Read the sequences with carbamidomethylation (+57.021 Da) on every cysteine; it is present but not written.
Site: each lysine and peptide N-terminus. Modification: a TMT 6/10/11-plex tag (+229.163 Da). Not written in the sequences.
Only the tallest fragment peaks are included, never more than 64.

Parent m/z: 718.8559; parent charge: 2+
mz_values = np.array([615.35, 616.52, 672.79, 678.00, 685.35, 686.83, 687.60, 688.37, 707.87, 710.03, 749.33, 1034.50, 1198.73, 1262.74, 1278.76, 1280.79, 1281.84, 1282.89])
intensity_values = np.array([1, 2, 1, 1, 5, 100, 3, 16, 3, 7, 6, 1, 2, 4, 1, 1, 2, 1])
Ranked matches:
1. EQM(ox)DWVLDR, probability 90%
Modified residues: oxidation on M3
Molecular formula: C59[13C]4H98N15[15N]O20S
Intensity explained: 21%
Cleavages seen: 3 of 8
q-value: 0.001
Protein match: Transaldolase (PAPYR_925, A0ABQ8UW30)
Stretches of unproven order: E1-D4, W5-V6, L7-D8
Peak annotations:
* 688.37 = y5
* 749.33 = b4
* 1034.50 = b6
* 1262.74 = b8
* 710.03 = precursor-H2O++

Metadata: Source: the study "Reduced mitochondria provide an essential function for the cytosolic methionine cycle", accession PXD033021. Sample organism: Paratrimastix pyriformis. Experimental condition: material: cells; tmt channels: differential centrifugation subcellular fractions (LOPIT). The proteins had been digested by trypsin. Spectra from Orbitrap Fusion, fragmentation method CID. The fragment scans are low resolution (about ±0.5 m/z).